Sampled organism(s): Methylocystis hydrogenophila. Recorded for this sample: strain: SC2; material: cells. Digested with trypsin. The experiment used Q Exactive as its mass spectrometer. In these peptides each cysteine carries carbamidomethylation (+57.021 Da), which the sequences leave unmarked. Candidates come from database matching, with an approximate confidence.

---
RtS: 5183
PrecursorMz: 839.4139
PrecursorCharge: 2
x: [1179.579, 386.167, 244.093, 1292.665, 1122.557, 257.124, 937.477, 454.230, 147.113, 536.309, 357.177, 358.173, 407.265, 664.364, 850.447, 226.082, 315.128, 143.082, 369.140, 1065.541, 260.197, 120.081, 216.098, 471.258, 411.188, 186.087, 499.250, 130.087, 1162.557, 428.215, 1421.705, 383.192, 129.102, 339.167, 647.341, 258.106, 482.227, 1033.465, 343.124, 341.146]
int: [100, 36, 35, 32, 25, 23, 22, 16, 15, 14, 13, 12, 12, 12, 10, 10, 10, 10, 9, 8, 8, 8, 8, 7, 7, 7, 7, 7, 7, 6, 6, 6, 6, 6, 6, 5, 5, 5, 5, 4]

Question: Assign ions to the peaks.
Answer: y1 = 147.11 | y2 = 260.20 | y3 = 407.27 | y4 = 536.31 | y5 = 664.36 | y6 = 850.45 | y7 = 937.48 | y8 = 1065.54 | y9 = 1122.56 | y10 = 1179.58 | y11 = 1292.67 | y12 = 1421.71 | b2 = 143.08 | b3 = 257.12 | b4 = 386.17 | b5 = 499.25 | y1-18 = 129.10 | y1-17 = 130.09 | y5-17 = 647.34 | y10-17 = 1162.56 | b4-17 = 369.14 | b5-17 = 482.23 | a4 = 358.17 | a5 = 471.26 | internal AN = 186.09 | internal QS = 216.10 | internal NE-18 = 226.08 | internal NE = 244.09 | internal QE = 258.11 | internal ANE = 315.13 | internal NEL-18 = 339.17 | internal NEL = 357.18 | internal ANEL = 428.22 | imm F = 120.08

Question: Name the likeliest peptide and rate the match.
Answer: AANELGGQSWQEFLK
Confidence: confident, 99%
Not ruled out: -